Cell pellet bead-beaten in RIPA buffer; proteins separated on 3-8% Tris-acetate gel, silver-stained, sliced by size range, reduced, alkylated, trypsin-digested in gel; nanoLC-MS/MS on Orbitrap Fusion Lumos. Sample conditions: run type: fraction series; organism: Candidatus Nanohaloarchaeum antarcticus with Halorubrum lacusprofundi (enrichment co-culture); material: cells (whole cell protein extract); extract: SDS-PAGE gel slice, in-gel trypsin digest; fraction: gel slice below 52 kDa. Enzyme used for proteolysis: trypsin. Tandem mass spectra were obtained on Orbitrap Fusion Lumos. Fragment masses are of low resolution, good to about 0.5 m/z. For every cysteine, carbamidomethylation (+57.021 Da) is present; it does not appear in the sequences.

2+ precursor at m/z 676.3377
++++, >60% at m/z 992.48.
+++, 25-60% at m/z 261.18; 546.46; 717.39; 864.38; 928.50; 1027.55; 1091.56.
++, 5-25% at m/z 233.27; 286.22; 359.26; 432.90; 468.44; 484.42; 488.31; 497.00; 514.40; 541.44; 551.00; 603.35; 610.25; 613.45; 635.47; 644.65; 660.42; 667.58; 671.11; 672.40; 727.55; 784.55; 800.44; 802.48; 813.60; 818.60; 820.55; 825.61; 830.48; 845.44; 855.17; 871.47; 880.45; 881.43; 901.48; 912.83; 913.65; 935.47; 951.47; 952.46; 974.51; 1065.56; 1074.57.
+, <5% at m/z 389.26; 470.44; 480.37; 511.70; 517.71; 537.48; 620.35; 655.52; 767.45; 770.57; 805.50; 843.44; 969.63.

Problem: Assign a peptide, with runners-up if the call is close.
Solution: FLVGAM(ox)GGDEALR (confidence 0.99)

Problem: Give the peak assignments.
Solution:
a(2): 233.27
b(2): 261.18
y(3): 359.26
a(4): 389.26
y(8)²⁺: 432.90
y(4) or b(5): 488.31
y(11)²⁺: 546.46
y(5): 603.35
b(6): 635.47
y(6): 660.42
y(7): 717.39
y(8): 864.38
y(9): 935.47
y(10)-H2O: 974.51
y(10): 992.48
y(11)-NH3: 1074.57
y(11): 1091.56

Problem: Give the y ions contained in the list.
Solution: y3, y5, y6, y7, y8, y9, y10 and y11.

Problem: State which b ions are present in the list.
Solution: b2 and b6.

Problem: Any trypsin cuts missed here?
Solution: Missed cleavages: none.

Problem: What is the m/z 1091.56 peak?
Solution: The peak at m/z 1091.56 is assigned to y(11), which represents the last 11 residues (VGAMGGDEALR), charge 1+.